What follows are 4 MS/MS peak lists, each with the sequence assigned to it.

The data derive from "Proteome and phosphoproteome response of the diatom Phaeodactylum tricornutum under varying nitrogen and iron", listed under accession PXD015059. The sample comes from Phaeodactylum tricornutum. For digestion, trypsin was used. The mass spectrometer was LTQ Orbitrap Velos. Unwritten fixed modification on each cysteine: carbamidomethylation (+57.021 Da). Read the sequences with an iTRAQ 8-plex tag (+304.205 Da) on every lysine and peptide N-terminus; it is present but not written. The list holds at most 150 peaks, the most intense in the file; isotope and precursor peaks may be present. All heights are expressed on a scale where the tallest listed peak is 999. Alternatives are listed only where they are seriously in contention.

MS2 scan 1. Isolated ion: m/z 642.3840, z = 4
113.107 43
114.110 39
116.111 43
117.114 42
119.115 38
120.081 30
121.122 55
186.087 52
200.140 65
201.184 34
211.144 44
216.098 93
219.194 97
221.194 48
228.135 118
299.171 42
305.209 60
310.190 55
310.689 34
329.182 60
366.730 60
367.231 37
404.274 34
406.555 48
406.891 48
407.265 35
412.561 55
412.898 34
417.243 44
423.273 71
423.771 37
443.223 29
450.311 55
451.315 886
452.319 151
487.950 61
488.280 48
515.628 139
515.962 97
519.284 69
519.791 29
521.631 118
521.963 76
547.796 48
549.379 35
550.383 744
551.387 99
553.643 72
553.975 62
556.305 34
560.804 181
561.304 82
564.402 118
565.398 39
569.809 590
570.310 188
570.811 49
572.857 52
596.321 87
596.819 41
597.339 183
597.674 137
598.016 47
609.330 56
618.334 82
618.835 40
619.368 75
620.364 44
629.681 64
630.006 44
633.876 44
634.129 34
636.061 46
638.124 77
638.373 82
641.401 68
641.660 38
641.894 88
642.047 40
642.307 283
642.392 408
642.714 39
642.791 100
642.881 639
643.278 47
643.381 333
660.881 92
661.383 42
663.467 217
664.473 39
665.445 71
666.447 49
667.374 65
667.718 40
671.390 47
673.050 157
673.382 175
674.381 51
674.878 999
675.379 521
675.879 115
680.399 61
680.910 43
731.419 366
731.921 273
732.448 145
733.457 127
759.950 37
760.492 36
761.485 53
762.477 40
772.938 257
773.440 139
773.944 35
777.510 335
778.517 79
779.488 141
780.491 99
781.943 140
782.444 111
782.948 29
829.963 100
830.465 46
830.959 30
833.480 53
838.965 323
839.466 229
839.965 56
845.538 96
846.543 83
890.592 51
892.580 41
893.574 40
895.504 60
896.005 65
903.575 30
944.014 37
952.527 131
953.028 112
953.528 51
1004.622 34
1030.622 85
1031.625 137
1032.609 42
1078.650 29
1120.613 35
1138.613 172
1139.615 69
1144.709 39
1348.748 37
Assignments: b10^2 = 674.878 | y1 = 451.315 | y2 = 550.383 | b8^2 = 569.809 | b10^2+i = 675.379 | b11^2 = 731.419 | y4 = 777.510 | b13^2 = 838.965 | b11^2+i = 731.921 | b12-18^2 = 772.938 | b13^2+i = 839.466 | y3 = 663.467 | b8^2+i = 570.310 | b8-18^2 = 560.804 | b8 = 1138.613 | y1+i = 452.319 | b12^2 = 781.943 | b12-18^2+i = 773.440 | b15^2 = 952.527 | internal NL = 228.135 | b10^2+2i = 675.879 | b15^2+i = 953.028 | b12^2+i = 782.444 | b13-18^2 = 829.963 | y2+i = 551.387 | internal TN = 216.098 | prec-17^4+i = 638.373 | b8-18^2+i = 561.304 | b9^2 = 618.334 | y4+i = 778.517 | prec-17^4 = 638.124 | b8+i = 1139.615 | b7^2 = 519.284 | internal NL-28 = 200.140 | b14^2+i = 896.005 | intact tag = 305.209 | internal LTN = 329.182 | b14^2 = 895.504 | b9-18^2 = 609.330 | b13^2+2i = 839.965 | b3^2 = 310.190 | reporter = 121.122 | b5 = 833.480 | y5 = 890.592 | b15^2+2i = 953.528 | b8^2+2i = 570.811 | b13-18^2+i = 830.465 | internal PL = 211.144 | b5^2 = 417.243 | reporter = 113.107 | reporter = 116.111 | reporter = 117.114 | b9^2+i = 618.835 | reporter = 114.110 | y3+i = 664.473 | reporter = 119.115 | b10 = 1348.748 | b15-17^2 = 944.014 | y4-17 = 760.492 | b12-18^2+2i = 773.944 | b8-18 = 1120.613 | b3^2+i = 310.689 | internal TNLN = 443.223 | b12^2+2i = 782.948
Match: RSAVDFGTPLLTNLNLVK [very high, 99%]
Elemental formula: C102[13C]14H196N30[15N]2O32
Source protein: Carbamoyl phosphate synthase arginine-specific large chain (PHATRDRAFT_24195, B7GEG8)
Species: Phaeodactylum tricornutum
Observed mass: 2565.507 Da

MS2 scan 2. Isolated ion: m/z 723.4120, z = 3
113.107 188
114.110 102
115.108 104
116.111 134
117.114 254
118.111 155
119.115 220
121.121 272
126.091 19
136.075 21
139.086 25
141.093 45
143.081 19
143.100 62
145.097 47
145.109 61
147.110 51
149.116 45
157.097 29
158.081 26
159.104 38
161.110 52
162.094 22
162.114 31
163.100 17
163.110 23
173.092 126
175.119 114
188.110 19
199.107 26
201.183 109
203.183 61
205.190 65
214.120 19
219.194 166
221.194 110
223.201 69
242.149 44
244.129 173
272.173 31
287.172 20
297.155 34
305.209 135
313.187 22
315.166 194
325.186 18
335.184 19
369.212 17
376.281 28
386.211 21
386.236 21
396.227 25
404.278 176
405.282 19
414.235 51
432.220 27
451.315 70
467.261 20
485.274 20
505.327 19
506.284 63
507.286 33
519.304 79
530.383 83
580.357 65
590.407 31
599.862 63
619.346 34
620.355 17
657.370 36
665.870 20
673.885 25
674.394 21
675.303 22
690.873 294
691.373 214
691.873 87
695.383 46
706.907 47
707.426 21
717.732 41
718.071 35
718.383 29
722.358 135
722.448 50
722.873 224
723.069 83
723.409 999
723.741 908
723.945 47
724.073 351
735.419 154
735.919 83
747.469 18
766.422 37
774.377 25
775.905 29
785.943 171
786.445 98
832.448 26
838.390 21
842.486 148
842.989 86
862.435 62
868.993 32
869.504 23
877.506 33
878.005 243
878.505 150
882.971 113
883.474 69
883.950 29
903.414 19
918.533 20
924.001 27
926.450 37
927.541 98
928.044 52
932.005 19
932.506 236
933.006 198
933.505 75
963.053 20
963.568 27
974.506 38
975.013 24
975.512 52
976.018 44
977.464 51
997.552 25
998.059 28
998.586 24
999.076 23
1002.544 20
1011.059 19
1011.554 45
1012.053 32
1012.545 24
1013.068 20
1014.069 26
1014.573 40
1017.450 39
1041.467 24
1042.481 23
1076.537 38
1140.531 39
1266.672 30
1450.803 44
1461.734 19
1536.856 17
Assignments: prec^3 = 723.409 | prec^3+i = 723.741 | prec^3+2i = 724.073 | reporter = 121.121 | reporter = 117.114 | reporter = 119.115 | reporter = 113.107 | b1 = 404.278 | reporter = 118.111 | intact tag = 305.209 | reporter = 116.111 | y1 = 175.119 | y13^2 = 882.971 | reporter = 115.108 | reporter = 114.110 | y13^2+i = 883.474 | prec-17^3 = 717.732 | y9 = 1017.450 | prec-17^3+i = 718.071 | b10^2 = 868.993 | a3 = 590.407 | y11^2 = 775.905 | b13^2+i = 998.059 | a1 = 376.281 | y4 = 432.220 | y12^2 = 832.448 | b13^2 = 997.552 | y7 = 774.377 | y6 = 675.303 | b1+i = 405.282 | b2 = 505.327 | y8 = 903.414 | b8^2 = 747.469
Match: VTITKNEVNEAADR [high, 90%]
Elemental formula: C78[13C]14H158N26[15N]2O31
Source protein: ATP-dependent zinc metalloprotease FtsH (ftsH, A0A6B9XNC3)
Species: Phaeodactylum tricornutum
Observed mass: 2167.214 Da

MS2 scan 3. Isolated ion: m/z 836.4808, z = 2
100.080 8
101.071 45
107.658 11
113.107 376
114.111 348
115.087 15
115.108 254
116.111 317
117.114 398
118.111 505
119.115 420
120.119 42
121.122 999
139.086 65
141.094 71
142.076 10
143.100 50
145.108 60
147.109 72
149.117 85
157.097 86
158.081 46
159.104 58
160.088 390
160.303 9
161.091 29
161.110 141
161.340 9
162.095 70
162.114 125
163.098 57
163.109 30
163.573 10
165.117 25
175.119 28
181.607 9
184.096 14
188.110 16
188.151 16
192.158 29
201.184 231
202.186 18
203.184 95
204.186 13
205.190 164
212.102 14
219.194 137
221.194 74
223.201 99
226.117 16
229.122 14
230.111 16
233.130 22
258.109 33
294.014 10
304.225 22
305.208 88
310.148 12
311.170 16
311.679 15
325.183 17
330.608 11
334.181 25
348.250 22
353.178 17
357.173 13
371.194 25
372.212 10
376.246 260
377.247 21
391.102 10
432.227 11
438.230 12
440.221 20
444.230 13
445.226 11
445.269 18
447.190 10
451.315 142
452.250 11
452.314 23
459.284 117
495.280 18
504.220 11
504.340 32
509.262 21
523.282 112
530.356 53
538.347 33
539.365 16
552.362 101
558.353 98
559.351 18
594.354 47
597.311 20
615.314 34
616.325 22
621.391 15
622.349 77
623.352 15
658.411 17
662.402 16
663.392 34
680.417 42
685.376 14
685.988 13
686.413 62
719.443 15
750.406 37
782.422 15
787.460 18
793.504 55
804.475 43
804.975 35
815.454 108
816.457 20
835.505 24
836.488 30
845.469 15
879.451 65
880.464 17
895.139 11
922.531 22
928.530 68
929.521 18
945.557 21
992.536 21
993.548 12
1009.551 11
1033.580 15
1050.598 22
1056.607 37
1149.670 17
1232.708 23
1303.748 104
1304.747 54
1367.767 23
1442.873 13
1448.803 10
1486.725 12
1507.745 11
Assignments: reporter = 121.122 | reporter = 118.111 | reporter = 119.115 | reporter = 117.114 | reporter = 113.107 | reporter = 114.111 | reporter = 116.111 | b1 = 376.246 | reporter = 115.108 | y1 = 451.315 | b2-64 = 459.284 | b2 = 523.282 | b5-64 = 815.454 | y2 = 552.362 | b3-64 = 558.353 | intact tag = 305.208 | b3 = 622.349 | b6-64 = 928.530 | b5 = 879.451 | b4-64 = 686.413 | y4 = 793.504 | a3 = 594.354 | imm(Q) = 101.071 | prec-64^2 = 804.475 | y3 = 680.417 | reporter = 120.119 | b4 = 750.406 | prec-64^2+i = 804.975 | y3-17 = 663.392 | y8-64 = 1232.708 | y1+i = 452.314 | a1 = 348.250 | y6 = 1050.598 | b1+i = 377.247 | b6 = 992.536 | b5-64+i = 816.457 | b3-64+i = 559.351 | y7 = 1149.670 | b3+i = 623.352 | y6-17 = 1033.580 | internal VQE = 357.173 | b6+i = 993.548
Match: AM[+15.9949]VQELQTK [very high, 99%]
Elemental formula: C58[13C]14H126N18[15N]2O22S
Source protein: Gfo/Idh/MocA-like oxidoreductase N-terminal domain-containing protein (PHATRDRAFT_49287, B7GA38)
Species: Phaeodactylum tricornutum
Observed mass: 1670.947 Da

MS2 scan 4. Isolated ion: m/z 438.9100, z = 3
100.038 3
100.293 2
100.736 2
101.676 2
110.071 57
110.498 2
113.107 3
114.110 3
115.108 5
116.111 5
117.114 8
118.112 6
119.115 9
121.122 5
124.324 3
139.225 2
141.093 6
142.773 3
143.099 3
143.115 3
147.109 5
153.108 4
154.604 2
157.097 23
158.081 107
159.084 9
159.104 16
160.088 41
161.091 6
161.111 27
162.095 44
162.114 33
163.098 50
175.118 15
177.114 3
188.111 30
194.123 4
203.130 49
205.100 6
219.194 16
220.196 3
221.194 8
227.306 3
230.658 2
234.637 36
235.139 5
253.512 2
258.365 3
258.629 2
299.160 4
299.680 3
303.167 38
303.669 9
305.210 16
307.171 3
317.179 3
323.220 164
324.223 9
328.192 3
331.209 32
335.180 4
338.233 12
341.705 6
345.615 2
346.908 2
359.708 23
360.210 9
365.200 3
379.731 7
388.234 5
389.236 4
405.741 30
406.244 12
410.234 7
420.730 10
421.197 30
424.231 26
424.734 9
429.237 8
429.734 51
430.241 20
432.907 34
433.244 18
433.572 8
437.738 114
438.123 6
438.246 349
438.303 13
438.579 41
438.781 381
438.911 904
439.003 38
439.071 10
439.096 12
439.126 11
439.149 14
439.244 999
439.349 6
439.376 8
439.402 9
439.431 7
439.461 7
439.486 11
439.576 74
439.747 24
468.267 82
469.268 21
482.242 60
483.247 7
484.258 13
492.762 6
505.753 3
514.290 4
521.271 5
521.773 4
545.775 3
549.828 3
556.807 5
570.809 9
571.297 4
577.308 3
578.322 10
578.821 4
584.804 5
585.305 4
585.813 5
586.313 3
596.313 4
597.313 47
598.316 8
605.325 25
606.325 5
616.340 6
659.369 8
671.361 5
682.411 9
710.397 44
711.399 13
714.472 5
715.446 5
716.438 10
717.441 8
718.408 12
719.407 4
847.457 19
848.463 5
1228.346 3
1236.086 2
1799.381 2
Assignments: prec^3 = 438.911 | b1 = 468.267 | imm(H) = 110.071 | b2 = 597.313 | b3 = 710.397 | y5^2 = 303.167 | y4^2 = 234.637 | prec-18^3 = 432.907 | y3 = 331.209 | b4^2 = 424.231 | y5 = 605.325 | y6^2 = 359.708 | b1+i = 469.268 | b4 = 847.457 | prec-18^3+i = 433.244 | intact tag = 305.210 | y1 = 175.118 | b3+i = 711.399 | y6 = 718.408 | b4^2+i = 424.734 | reporter = 119.115 | y5^2+i = 303.669 | a3 = 682.411 | y6^2+i = 360.210 | b7^2 = 570.809 | b2+i = 598.316 | reporter = 117.114 | b5^2 = 492.762 | reporter = 118.112 | reporter = 116.111 | b6^2 = 521.271 | reporter = 115.108 | reporter = 121.122 | b4+i = 848.463 | y4^2+i = 235.139 | y5+i = 606.325 | y6+i = 719.407 | b6^2+i = 521.773 | reporter = 114.110 | reporter = 113.107
Match: YELHHGVR [very high, 99%]
Elemental formula: C52[13C]7H91N18[15N]O15
Source protein: Clp R domain-containing protein (PTTT1_LOCUS43589, A0A8J9SDY3)
Species: Phaeodactylum tricornutum
Observed mass: 1313.708 Da